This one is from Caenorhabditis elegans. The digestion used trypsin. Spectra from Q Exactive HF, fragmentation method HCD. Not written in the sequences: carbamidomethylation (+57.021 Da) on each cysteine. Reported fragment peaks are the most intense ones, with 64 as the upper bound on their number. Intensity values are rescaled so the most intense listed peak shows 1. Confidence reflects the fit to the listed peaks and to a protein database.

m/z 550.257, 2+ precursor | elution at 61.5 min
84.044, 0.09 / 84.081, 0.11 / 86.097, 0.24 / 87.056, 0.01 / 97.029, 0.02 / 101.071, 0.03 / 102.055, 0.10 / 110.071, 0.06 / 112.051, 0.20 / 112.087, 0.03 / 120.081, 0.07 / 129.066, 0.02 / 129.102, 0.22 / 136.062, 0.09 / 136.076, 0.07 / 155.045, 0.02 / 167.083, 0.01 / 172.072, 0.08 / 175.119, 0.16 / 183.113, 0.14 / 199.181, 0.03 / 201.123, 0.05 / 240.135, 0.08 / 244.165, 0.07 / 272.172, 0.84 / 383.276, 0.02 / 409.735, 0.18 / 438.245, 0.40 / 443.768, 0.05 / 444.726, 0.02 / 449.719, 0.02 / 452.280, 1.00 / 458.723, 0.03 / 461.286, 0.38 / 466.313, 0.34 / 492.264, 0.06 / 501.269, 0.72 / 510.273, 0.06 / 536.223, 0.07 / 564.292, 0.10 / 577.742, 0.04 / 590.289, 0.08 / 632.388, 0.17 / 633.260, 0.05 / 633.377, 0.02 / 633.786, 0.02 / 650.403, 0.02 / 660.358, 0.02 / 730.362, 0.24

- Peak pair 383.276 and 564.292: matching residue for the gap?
  Between the peaks lies a gap of 181.016, matching threonine (T) with phosphorylation, for which the residue mass is 181.014.

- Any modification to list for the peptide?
  Yes. Reportable: phosphorylation on T4 and phosphorylation on S6.

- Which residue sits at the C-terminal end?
  It is arginine (R).

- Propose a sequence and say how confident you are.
  ILRT[+79.9663]PS[+79.9663]PR (prob. 0.99)

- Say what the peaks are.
  272.17: y2 | 501.27: precursor-H3PO4++ | 438.25: y4-H3PO4 | 466.31: b4-H3PO4 | 86.10: imm(L/I) | 730.36: b6-H3PO4 | 175.12: y1 | 564.29: b4 | 536.22: y4 | 199.18: a2 | 112.09: imm(R-NH3) | 383.28: b3 | 444.73: y7-H3PO4++

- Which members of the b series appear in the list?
  b3 and b4.

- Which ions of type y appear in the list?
  y1, y2 and y4.